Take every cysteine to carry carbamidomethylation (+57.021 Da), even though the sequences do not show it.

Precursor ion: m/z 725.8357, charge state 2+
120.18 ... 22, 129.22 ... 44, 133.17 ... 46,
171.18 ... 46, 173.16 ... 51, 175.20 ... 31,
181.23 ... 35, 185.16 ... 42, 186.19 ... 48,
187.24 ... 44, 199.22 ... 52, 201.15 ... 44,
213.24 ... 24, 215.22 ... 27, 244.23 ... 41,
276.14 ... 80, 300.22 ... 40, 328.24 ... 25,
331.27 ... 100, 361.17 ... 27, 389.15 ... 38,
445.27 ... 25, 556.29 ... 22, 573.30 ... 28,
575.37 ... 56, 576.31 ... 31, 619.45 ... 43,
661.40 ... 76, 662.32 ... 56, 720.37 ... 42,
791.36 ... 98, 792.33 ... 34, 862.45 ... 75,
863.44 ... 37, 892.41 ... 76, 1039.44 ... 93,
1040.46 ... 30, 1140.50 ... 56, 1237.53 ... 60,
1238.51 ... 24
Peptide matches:
- AECDLAAFQNSPK 0.99
PTMs: only the fixed ones
Calculated mass: 1449.6558 Da
Precursor error: +0.7 ppm
Explained intensity: 37%
Backbone bonds with an ion: 9 of 12
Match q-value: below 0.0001
Order taken from the database: A1-E2, D4-L5, P12-K13
Ions assigned: 120.18: immonium F, 129.22: y1-18, 173.16: a2, 201.15: b2, 244.23: y2, 331.27: y3, 361.17: b3, 445.27: y4, 556.29: y5-17, 573.30: y5, 720.37: y6, 791.36: y7, 792.33: y7 13C, 862.45: y8, 863.44: y8 13C

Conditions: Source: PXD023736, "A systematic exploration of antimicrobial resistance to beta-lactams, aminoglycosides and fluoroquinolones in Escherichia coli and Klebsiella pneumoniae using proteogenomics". Sample from Escherichia coli. Recorded for this sample: material: cell pellet; medium: Mueller-Hinton II broth; time: overnight culture. The peptides result from digestion with trypsin. Precursors were fragmented using HCD; instrument: Orbitrap Fusion Lumos. Low-resolution MS/MS; allow 0.5 m/z on fragment masses.